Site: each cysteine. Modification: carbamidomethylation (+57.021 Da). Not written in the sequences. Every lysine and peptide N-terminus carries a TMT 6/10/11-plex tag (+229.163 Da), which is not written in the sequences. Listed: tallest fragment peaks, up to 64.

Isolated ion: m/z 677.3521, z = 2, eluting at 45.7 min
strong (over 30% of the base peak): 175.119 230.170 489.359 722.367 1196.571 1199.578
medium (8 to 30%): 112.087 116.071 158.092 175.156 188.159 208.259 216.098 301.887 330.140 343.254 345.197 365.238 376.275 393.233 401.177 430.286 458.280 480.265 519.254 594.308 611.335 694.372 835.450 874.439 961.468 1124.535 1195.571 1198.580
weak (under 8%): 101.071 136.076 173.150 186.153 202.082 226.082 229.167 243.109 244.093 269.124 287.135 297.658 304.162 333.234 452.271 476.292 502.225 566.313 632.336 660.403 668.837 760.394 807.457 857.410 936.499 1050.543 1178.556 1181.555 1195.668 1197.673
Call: YSNQITNER
Estimated confidence: firm
Mods: only the fixed ones | Chemical formula: C54[13C]4H93N16[15N]O20 | Error: +0.7 ppm | Bonds covered: 8 of 8 | Neutral mass: 1352.690 Da | Order not shown by the fragments: none
Labelled peaks: 101.07 imm(Q) | 112.09 imm(R-NH3) | 136.08 imm(Y) | 158.09 y(1)-NH3 | 175.12 y(1) | 230.17 intact tag | 287.14 y(2)-NH3 | 304.16 y(2) | 330.14 SNQ internal | 365.24 a(1) | 393.23 b(1) | 401.18 y(3)-NH3 | 452.27 a(2) | 480.27 b(2) | 502.23 y(4)-NH3 | 519.25 y(4) | 566.31 a(3) | 594.31 b(3) | 632.34 y(5) | 668.84 prec-NH3^2+ | 694.37 a(4) | 722.37 b(4) | 760.39 y(6) | 807.46 a(5) | 835.45 b(5) | 857.41 y(7)-NH3 | 874.44 y(7) | 936.50 b(6) | 961.47 y(8) | 1050.54 b(7)

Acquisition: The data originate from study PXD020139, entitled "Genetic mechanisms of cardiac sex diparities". The sample was prepared from Mus musculus. The sample: material: heart; mixed conditions: sexes and strains or genotypes in one TMT set; fraction: 3. The sample was digested using trypsin. Measured on Q Exactive HF (HCD).